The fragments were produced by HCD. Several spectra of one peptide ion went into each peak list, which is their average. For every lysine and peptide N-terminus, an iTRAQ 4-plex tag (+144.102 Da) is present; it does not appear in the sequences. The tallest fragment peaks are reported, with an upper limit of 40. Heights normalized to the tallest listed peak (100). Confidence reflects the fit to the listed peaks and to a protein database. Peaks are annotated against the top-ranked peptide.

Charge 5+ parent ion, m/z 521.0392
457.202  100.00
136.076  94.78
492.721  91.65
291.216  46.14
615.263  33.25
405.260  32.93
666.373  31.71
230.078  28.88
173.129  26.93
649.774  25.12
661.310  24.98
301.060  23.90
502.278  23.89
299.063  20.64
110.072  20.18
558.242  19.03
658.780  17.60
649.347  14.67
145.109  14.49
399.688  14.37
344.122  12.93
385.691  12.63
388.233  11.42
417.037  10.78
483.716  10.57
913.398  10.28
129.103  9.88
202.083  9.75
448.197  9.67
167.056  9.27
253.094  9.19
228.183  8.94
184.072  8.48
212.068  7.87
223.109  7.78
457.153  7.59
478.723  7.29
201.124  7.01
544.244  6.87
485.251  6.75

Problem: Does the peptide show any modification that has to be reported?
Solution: Nope.

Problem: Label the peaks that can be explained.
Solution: 291.216 [y1] | 405.260 [y2] | 666.373 [y4] | 661.310 [b4] | 399.688 [b5++] | 913.398 [b6] | 457.202 [b6++] | 492.721 [b7++] | 558.242 [b8++] | 615.263 [b9++] | 658.780 [b10++] | 388.233 [y2-NH3] | 502.278 [y3-NH3] | 649.347 [y4-NH3] | 448.197 [b6-H2O++] | 483.716 [b7-H2O++] | 649.774 [b10-H2O++] | 184.072 [internal NS-H2O] | 202.083 [internal NS] | 230.078 [internal ND] | 253.094 [internal HD] | 344.122 [internal NDN] | 110.072 [imm H] | 136.076 [imm Y] | 145.109 [cleaved tag]

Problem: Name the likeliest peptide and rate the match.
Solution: YTHDHDAMNSYNDNIFNNK, probability 99%